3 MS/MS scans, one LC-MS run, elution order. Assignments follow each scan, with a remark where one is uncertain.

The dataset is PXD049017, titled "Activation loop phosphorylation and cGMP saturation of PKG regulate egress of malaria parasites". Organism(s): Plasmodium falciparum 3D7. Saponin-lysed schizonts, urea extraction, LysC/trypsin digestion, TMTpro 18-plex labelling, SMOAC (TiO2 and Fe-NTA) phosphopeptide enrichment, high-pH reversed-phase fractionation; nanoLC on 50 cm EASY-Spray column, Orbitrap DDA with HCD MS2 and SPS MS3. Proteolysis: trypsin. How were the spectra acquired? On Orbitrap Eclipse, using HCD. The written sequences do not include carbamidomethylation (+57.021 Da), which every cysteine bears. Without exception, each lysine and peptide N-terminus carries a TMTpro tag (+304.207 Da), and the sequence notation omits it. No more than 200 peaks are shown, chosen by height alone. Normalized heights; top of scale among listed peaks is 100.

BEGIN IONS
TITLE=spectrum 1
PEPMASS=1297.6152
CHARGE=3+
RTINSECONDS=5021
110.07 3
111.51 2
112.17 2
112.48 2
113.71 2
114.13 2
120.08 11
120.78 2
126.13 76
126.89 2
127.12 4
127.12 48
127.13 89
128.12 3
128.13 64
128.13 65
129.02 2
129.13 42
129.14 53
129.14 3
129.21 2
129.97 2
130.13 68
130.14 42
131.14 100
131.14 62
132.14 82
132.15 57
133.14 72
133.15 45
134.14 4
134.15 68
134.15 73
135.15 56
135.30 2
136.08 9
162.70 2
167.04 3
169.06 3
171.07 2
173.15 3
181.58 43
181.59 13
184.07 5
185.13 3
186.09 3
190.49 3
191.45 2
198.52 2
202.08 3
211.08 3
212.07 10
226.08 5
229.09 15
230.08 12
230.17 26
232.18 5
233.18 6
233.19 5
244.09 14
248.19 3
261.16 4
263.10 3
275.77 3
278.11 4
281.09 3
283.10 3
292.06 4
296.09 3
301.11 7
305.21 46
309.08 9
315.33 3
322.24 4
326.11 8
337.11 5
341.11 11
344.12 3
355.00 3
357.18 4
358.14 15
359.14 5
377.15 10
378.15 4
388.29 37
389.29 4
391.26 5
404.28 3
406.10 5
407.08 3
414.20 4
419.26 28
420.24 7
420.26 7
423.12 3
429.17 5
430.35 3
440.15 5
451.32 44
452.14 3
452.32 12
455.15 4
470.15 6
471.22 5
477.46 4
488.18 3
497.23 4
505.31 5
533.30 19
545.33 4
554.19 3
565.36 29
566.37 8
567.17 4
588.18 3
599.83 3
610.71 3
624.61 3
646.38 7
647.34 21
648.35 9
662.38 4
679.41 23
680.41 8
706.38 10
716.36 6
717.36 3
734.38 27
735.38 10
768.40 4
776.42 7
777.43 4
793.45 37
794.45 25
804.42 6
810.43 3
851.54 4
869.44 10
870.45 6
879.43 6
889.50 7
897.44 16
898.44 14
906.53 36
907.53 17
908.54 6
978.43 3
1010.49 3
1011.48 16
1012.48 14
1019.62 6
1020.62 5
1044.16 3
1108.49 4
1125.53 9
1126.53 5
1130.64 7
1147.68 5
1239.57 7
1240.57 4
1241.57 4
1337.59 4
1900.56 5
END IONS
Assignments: tag reporter = 131.14; tag reporter = 127.13; tag reporter = 132.14; tag reporter = 126.13; tag reporter = 134.15; tag reporter = 133.14; tag reporter = 130.13; tag reporter = 134.15; tag reporter = 128.13; tag reporter = 128.13; tag reporter = 131.14; tag reporter = 132.15; tag reporter = 135.15; tag reporter = 129.14; tag reporter = 127.12; cleaved tag = 305.21; tag reporter = 133.15; y1 = 451.32; tag reporter = 129.13; tag reporter = 130.14; y4 = 793.45; y5 = 906.53; y2 = 565.36; b1 = 419.26; b4 = 734.38; y4 M+1 = 794.45; y3 = 679.41; b3 = 647.34; b2 = 533.30; y5 M+1 = 907.53; b5 = 897.44; b6 = 1011.48; NN internal = 229.09; NNE internal = 358.14; b6 M+1 = 1012.48; b5 M+1 = 898.44; NE internal = 244.09; ND internal = 230.08; y1 M+1 = 452.32; Imm-F = 120.08; b4 M+1 = 735.38; a5 = 869.44; NDF internal = 377.15; a4 = 706.38; Imm-Y = 136.08; b3 M+1 = 648.35; b7 = 1125.53; y2 M+1 = 566.37; y3 M+1 = 680.41; y4-NH3 = 776.42; y7-NH3 = 1130.64; AND internal = 301.11; b1 M+1 = 420.26; b8 = 1239.57; y5-NH3 = 889.50; b5-H2O = 879.43; b4-H2O = 716.36; a5 M+1 = 870.45; y6 = 1019.62; y5 M+2 = 908.54; NS-H2O internal = 184.07; y6 M+1 = 1020.62; a2 = 505.31; NDQI internal = 471.22; NNE internal M+1 = 359.14; ANDQ internal = 429.17; b7 M+1 = 1126.53; y7 = 1147.68; NE-H2O internal = 226.08; a1 = 391.26; b7-NH3 = 1108.49; y3-NH3 = 662.38; LAND internal = 414.20; b8 M+1 = 1240.57; NDF internal M+1 = 378.15; DQI internal = 357.18; b8 M+2 = 1241.57; tag reporter = 134.14; YN internal = 278.11; y4-NH3 M+1 = 777.43; tag reporter = 127.12; FL internal = 261.16; b4-H2O M+1 = 717.36; NS internal = 202.08; LA internal = 185.13; AN internal = 186.09; DF internal = 263.10; tag reporter = 128.12; tag reporter = 129.14
Leading candidate: NNNSYNNNNNNNEENDFLANDQIINNNK as its M+1 isotope
Est. probability: 0.80
Observed mass: 3889.824 Da (M+1 peak)

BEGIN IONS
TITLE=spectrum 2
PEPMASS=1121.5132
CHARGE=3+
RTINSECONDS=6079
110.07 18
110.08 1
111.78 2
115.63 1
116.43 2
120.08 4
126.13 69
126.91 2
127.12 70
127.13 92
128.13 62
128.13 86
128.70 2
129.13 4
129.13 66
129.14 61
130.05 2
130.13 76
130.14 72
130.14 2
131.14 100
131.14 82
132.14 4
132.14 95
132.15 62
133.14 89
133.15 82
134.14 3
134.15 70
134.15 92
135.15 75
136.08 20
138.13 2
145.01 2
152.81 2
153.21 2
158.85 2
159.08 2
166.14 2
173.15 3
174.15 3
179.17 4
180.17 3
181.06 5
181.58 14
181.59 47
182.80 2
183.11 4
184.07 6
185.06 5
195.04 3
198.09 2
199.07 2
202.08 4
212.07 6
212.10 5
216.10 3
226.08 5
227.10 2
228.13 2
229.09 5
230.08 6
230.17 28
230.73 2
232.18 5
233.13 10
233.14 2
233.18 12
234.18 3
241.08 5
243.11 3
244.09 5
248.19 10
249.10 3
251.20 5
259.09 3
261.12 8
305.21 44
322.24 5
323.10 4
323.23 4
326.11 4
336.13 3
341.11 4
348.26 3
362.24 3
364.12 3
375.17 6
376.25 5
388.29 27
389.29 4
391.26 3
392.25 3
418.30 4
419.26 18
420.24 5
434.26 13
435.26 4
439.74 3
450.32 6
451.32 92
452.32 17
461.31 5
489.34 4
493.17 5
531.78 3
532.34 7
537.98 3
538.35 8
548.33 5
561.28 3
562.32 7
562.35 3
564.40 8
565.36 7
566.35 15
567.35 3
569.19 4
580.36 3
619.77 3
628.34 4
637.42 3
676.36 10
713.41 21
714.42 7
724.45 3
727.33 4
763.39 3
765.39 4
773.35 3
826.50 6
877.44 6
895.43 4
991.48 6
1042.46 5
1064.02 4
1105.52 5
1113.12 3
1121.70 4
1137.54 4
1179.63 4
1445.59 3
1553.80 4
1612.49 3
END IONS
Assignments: tag reporter = 131.14; tag reporter = 132.14; tag reporter = 127.13; tag reporter = 134.15; y1 = 451.32; tag reporter = 133.14; tag reporter = 128.13; tag reporter = 131.14; tag reporter = 133.15; tag reporter = 130.13; tag reporter = 135.15; tag reporter = 130.14; tag reporter = 127.12; tag reporter = 134.15; tag reporter = 126.13; tag reporter = 129.13; tag reporter = 132.15; tag reporter = 128.13; tag reporter = 129.14; cleaved tag = 305.21; y3 = 713.41; Imm-Y = 136.08; y1 M+1 = 452.32; y2 = 566.35; b1 = 434.26; b3 = 676.36; b2 = 562.32; y3 M+1 = 714.42; PYN internal = 375.17; b6 = 991.48; y4 = 826.50; b5 = 877.44; y2-H2O = 548.33; b7 = 1105.52; Imm-F = 120.08; tag reporter = 129.13; b1 M+1 = 435.26; tag reporter = 132.14; tag reporter = 134.14; b4 = 763.39; y2 M+1 = 567.35; tag reporter = 130.14
Leading candidate: EQNSNNNQDNVMPYNS[+79.9663]SNTLFDK as its M+1 isotope
Est. probability: 0.35
Lower-ranked matches: EQNSNNNQDNVMPYNSS[+79.9663]NTLFDK as its M+1 isotope (0.30); EQNSNNNQDNVMPYNSSNT[+79.9663]LFDK as its M+1 isotope (0.20); EQNSNNNQDNVMPY[+79.9663]NSSNTLFDK as its M+1 isotope (0.05)
Too few site-determining ions to place the modification firmly.
Source protein: Uncharacterized protein (PF3D7_1440000, Q8IL70); Observed mass: 3361.518 Da (M+1 peak)

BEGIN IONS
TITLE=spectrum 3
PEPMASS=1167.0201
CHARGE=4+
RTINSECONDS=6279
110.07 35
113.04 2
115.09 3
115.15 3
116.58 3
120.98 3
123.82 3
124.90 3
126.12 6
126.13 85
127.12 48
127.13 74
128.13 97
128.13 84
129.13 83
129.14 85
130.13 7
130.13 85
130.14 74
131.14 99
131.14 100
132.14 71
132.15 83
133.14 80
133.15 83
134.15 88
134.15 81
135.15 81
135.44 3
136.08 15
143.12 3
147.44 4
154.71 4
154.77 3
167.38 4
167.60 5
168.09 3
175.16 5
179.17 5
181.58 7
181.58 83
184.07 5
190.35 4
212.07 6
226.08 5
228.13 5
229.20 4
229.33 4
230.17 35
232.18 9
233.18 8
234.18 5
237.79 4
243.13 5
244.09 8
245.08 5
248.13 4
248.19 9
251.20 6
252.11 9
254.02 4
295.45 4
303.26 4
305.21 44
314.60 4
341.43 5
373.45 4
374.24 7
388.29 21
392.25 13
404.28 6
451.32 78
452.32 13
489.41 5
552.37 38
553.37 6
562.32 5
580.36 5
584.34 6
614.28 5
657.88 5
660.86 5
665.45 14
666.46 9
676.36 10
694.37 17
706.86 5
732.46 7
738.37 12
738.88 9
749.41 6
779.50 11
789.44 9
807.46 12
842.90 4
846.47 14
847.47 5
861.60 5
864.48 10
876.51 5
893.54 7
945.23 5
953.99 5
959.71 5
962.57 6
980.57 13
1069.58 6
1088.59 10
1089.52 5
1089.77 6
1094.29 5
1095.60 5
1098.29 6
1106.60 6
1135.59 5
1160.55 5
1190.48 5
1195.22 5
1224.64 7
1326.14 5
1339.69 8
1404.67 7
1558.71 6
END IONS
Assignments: tag reporter = 131.14; tag reporter = 131.14; tag reporter = 128.13; tag reporter = 134.15; tag reporter = 126.13; tag reporter = 129.14; tag reporter = 130.13; tag reporter = 128.13; tag reporter = 129.13; tag reporter = 132.15; tag reporter = 133.15; tag reporter = 135.15; tag reporter = 134.15; tag reporter = 133.14; y1 = 451.32; tag reporter = 127.13; tag reporter = 130.14; tag reporter = 132.14; tag reporter = 127.12; cleaved tag = 305.21; y2 = 552.37; Imm-H = 110.07; b4 = 694.37; Imm-Y = 136.08; y3 = 665.45; b6-H2O = 846.47; b1 = 392.25; y6 = 980.57; y1 M+1 = 452.32; b5 = 807.46; y10++ = 738.37; y4 = 779.50; b6 = 864.48; b8-H2O = 1088.59; b4-H2O = 676.36; y10++ M+1 = 738.88; HN internal = 252.11; b5-H2O = 789.44; y3 M+1 = 666.46; NE internal = 244.09; y8 = 1224.64; y5 = 893.54; tag reporter = 130.13; y2 M+1 = 553.37; b8 = 1106.60; y6-H2O = 962.57; tag reporter = 126.12; y7 = 1095.60; NE-H2O internal = 226.08; b3-H2O = 562.32; NI internal = 228.13; IE internal = 243.13; ED internal = 245.08; b6-H2O M+1 = 847.47; y5-NH3 = 876.51
Leading candidate: STSNIGIELY[+79.9663]DNEKNS[+79.9663]DDS[+79.9663]CVHNEDSNNLTK
Est. probability: 0.75
Observed mass: 4664.051 Da